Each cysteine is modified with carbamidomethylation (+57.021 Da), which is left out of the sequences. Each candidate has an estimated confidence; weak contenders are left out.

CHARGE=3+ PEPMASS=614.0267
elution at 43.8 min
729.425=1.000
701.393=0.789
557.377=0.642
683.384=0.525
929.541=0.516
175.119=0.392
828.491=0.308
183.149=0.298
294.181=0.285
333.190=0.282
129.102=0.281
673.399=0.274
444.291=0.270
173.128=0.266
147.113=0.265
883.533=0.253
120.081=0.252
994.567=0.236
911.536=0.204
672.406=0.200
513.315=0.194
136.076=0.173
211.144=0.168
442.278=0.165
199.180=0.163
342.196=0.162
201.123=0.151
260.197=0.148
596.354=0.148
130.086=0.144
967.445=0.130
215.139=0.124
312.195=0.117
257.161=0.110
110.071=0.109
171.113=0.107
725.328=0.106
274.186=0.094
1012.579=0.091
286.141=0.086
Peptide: RTALATSPITVGDLGIVR
Confidence in the match: 0.99
Could also be: -
PTMs: none | Molecular formula: C80H142N24O25 | Monoisotopic mass: 1839.0578 Da | Bonds covered: 11 of 17
Marked peaks:
y1	175.119
y2	274.186
y4	444.291
y5	557.377
y6	672.406
y7	729.425
y8	828.491
y9	929.541
b4	442.278
b5	513.315
b5^2	257.161
b7	701.393
b9	911.536
b10	1012.579
b6-H2O	596.354
b7-H2O	683.384
b7-H2O^2	342.196
b10-H2O	994.567
a7	673.399
a9	883.533
internal LG	171.113
internal TV-CO	173.128
internal PI-CO	183.149
internal TV	201.123
internal PI	211.144
internal IT	215.139
internal TSP	286.141

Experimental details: Sample conditions: run type: standard. Acquired with HCD fragmentation. Source: synthetic peptides.